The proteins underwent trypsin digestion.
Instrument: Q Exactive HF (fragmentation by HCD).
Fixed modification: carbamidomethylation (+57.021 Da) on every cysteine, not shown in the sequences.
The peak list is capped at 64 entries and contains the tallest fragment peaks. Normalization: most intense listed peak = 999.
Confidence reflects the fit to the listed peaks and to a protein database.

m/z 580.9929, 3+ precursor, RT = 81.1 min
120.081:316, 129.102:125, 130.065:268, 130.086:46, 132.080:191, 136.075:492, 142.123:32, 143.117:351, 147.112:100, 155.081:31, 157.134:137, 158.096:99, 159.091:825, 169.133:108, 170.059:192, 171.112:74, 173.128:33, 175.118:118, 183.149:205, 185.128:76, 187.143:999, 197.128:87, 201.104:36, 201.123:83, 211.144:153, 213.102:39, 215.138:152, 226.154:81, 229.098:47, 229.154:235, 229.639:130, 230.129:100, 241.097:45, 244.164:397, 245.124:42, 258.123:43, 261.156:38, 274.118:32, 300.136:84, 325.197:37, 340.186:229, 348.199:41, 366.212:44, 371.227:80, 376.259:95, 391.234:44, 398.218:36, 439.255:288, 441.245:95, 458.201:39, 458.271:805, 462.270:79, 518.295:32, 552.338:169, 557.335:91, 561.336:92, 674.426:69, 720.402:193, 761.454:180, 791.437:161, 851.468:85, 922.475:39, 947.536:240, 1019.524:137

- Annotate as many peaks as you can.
  175.118 [y1]; 458.271 [y4]; 229.639 [y4(2+)]; 557.335 [y5]; 720.402 [y6]; 791.437 [y7]; 922.475 [y8]; 1019.524 [y9]; 171.112 [b2]; 245.124 [y2-17]; 441.245 [y4-17]; 143.117 [a2]; 300.136 [internal-PMA]; 340.186 [internal-PIE]; 439.255 [internal-PIEV]; 552.338 [internal-PIEVI]; 136.075 [imm Y]

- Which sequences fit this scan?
  GIPIEVIPMAYVPVSR (confidence 0.99)
Likely also present: TLWSLVAFPK, 2+, precursor 581.33. Ions: 147.112 [y1]; 215.138 [b2]; 244.164 [y2]; 391.234 [y3]; 462.270 [y4]; 561.336 [y5]; 761.454 [y7]; 947.536 [y8]